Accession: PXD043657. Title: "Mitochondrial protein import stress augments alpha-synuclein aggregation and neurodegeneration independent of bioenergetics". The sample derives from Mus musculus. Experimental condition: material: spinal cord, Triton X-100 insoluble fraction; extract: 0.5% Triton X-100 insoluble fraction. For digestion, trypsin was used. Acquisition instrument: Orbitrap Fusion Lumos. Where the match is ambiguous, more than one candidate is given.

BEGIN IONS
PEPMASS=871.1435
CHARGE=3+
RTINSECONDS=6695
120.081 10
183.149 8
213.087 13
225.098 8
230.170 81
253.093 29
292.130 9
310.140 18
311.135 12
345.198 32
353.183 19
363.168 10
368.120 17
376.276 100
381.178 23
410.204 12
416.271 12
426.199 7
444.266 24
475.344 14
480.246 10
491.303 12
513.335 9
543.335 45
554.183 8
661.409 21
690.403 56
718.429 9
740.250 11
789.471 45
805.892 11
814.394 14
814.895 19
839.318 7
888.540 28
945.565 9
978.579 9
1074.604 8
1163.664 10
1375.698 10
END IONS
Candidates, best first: {"[TMT6plex]-DVVFVVGEGEDHDIPIGIDK[TMT6plex]": "99%"}
Modified residues: a TMT 6/10/11-plex tag on the N-terminus and a TMT 6/10/11-plex tag on K20
Elemental formula: C112[13C]8H189N25[15N]2O37
Share of listed intensity explained: 71%
Bond coverage: 13 of 19
Protein's organism: Mus musculus
Observed mass: 2610.409 Da
Annotated peaks:
mz,ion
376.276,y1
491.303,y2
661.409,y4
345.198,b1
444.266,b2
543.335,b3
690.403,b4
789.471,b5
888.540,b6
945.565,b7
1074.604,b8
1375.698,b11
814.394,b13²⁺
416.271,a2
225.098,int(DH-CO)
253.093,int(DH)
368.120,int(DHD)
120.081,imm(F)
230.170,cleaved tag
814.895,b13²⁺ M+1